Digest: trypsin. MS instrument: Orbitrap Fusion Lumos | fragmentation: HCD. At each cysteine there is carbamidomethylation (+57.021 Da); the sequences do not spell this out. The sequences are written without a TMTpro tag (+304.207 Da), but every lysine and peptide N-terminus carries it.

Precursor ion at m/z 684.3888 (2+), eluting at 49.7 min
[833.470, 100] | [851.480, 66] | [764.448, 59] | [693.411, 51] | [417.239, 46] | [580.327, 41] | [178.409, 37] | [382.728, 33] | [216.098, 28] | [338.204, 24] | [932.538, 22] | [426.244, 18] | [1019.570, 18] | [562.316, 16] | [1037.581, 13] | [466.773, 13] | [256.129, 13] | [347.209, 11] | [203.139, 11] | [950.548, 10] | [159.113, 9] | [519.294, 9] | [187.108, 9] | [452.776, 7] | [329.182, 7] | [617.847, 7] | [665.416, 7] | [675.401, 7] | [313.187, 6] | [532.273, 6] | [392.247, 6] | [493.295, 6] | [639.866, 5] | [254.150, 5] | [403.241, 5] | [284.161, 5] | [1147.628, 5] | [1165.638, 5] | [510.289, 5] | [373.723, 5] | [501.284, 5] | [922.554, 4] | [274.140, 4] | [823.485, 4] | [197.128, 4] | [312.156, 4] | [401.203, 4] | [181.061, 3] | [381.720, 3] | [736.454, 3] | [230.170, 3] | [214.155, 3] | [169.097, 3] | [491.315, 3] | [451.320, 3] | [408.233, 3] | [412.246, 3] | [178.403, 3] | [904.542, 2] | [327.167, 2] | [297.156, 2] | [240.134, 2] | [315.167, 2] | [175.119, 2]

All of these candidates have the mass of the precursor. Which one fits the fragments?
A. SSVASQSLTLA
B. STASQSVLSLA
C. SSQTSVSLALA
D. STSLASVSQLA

STSLASVSQLA, candidate D.

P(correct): 99%
Fragment assignments:
  159.11 SV-CO internal
  169.10 SV-H2O internal
  187.11 SV internal
  203.14 y2
  216.10 SQ internal
  256.13 SVS-H2O internal
  274.14 SVS internal
  297.16 VSQ-H2O internal
  313.19 y3-H2O
  315.17 VSQ internal
  329.18 SQL internal
  392.25 b1
  401.20 y4-NH3
  493.30 b2
  562.32 b3-H2O
  580.33 b3
  665.42 a4
  675.40 b4-H2O
  693.41 b4
  736.45 a5
  764.45 b5
  823.49 a6
  833.47 b6-H2O
  851.48 b6
  922.55 a7
  932.54 b7-H2O
  950.55 b7
  1019.57 b8-H2O
  1037.58 b8
  1147.63 b9-H2O
  1165.64 b9